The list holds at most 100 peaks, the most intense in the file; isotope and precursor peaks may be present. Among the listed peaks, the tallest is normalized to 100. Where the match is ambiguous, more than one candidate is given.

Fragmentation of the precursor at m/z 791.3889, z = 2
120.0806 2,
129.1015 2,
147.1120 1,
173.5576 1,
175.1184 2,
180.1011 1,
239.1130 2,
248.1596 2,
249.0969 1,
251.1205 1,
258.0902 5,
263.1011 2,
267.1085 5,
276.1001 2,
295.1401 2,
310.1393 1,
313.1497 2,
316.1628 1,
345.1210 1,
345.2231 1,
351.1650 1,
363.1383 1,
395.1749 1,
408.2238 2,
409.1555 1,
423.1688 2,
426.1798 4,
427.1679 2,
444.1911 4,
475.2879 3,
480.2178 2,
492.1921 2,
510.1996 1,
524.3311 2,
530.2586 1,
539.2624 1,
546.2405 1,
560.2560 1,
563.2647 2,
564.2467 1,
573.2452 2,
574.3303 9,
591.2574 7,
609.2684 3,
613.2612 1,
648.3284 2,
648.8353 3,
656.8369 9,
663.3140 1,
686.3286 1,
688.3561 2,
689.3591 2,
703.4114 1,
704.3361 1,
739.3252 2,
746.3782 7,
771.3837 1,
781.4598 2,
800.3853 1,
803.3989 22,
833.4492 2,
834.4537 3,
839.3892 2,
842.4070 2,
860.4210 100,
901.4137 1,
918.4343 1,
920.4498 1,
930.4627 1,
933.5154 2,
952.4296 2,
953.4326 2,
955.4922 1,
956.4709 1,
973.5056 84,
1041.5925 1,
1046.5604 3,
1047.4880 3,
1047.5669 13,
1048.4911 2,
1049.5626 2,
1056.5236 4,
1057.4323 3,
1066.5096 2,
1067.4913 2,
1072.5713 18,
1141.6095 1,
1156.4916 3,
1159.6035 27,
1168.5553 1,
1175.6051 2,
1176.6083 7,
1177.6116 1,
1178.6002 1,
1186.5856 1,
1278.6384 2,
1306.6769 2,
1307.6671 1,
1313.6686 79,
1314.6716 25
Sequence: GSMFSVIGGGDSAAAVR, secure
Mods: none
Formula: C66H108N20O23S
Error: +1.0 ppm
Explained intensity: 54%
Backbone bonds with an ion: 10 of 16
Observed mass: 1580.763 Da
Ion assignments:
| m/z | ion |
|---|---|
| 860.4210 | y10 |
| 973.5056 | y11 |
| 1159.6035 | y13 |
| 803.3989 | y9 |
| 1072.5713 | y12 |
| 574.3303 | y6 |
| 591.2574 | b6-H2O |
| 746.3782 | y8 |
| 258.0902 | b3-H2O |
| 609.2684 | b6 |
| 120.0806 | immonium F |
| 1306.6769 | y14 |
| 175.1184 | y1 |
| 276.1001 | b3 |
| 842.4070 | y10-H2O |
| 492.1921 | b5-H2O |
| 423.1688 | b4 |
| 395.1749 | a4 |
| 510.1996 | b5 |
| 955.4922 | y11-H2O |
| 704.3361 | b7-H2O |
| 956.4709 | y11-NH3 |
| 345.2231 | y3 |

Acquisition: Species sampled: Schaalia odontolytica. Recorded for this sample: material: cell wall; medium: brain heart infusion (BHI) broth; time: 24 h growth; extract: mutanolysin-released cell wall proteins. Protease: trypsin. These spectra were measured on Orbitrap Fusion.